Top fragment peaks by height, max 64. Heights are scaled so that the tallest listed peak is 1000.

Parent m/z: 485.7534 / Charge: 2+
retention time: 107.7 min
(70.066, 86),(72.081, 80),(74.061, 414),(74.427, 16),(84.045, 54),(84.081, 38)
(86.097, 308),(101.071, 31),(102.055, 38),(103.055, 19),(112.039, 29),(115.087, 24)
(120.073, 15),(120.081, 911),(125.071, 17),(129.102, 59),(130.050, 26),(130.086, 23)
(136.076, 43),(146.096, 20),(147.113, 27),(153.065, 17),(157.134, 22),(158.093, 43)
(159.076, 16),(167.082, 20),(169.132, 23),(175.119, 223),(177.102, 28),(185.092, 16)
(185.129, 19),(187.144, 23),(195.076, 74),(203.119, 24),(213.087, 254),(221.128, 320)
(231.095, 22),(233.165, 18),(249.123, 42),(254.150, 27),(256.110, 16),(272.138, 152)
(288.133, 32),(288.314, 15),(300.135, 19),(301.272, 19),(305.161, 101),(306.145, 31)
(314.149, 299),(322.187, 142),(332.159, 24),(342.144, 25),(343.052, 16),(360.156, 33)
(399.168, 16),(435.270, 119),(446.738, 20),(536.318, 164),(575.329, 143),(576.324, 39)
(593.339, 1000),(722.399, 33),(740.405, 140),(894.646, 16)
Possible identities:
1) (ac)-STFGTIFR | confident, 99%
Formula: C45H67N11O13; Intensity explained: 74%; Cleavages seen: 7 of 7; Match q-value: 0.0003
Fragment annotation:
74.06: imm T
86.10: imm L/I
102.06: a1
120.08: imm F
130.05: b1
158.09: y1-17
159.08: GT internal
175.12: y1
213.09: b2-18
221.13: TF-28 internal
231.10: b2
249.12: TF internal
288.13: TFG-18 internal
305.16: y2-17
306.15: TFG internal
322.19: y2
360.16: b3-18
435.27: y3
536.32: y4
575.33: y5-18
593.34: y5
722.40: y6-18
740.41: y6

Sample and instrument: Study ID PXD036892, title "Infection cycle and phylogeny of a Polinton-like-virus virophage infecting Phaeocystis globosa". The digesting enzyme was trypsin. Fragmentation used: HCD.